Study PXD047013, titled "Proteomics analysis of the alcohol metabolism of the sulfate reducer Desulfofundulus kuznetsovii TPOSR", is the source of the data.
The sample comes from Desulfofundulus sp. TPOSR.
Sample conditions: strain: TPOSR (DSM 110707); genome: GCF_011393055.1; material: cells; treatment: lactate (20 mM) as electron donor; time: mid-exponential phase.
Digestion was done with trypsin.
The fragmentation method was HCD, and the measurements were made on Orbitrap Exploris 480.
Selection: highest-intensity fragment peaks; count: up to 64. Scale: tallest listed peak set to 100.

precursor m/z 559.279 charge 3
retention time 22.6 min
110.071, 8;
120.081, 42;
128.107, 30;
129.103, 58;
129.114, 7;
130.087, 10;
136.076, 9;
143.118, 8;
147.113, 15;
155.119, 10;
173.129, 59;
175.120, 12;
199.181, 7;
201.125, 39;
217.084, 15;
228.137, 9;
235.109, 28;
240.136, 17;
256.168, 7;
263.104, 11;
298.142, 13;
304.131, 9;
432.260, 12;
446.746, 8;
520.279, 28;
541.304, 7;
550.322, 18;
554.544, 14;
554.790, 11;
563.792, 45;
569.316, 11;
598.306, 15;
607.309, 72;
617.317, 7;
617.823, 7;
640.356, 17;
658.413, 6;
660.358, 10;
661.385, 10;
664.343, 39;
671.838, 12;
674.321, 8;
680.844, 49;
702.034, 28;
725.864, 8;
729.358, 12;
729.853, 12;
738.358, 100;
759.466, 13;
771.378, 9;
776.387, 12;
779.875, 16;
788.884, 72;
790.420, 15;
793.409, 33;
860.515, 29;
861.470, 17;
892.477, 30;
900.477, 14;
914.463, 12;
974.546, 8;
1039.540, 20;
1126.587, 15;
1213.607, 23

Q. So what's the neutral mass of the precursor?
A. 1674.815 Da, i.e. (m/z − 1.00728) × 3.

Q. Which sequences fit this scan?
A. VTDFSSFVH(ox)AHREK - fairly high

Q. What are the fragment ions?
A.
- 110.071: immonium H
- 120.081: immonium F
- 129.103: y1-H2O
- 129.114: immonium R
- 130.087: y1-NH3
- 147.113: y1
- 173.129: a2
- 201.125: b2
- 217.084: internal-TD
- 235.109: internal-FS
- 263.104: internal-DF
- 298.142: b3-H2O
- 432.260: y3
- 446.746: y7++
- 520.279: y8++
- 554.790: y9-H2O++
- 563.792: y9++
- 569.316: y4
- 598.306: y10-H2O++
- 607.309: y10++
- 640.356: y5
- 671.838: y11-H2O++
- 680.844: y11++
- 729.358: y12-H2O++
- 729.853: y12-NH3++
- 738.358: y12++
- 776.387: y6-NH3
- 779.875: y13-H2O++
- 788.884: y13++
- 793.409: y6
- 892.477: y7
- 1039.540: y8
- 1126.587: y9
- 1213.607: y10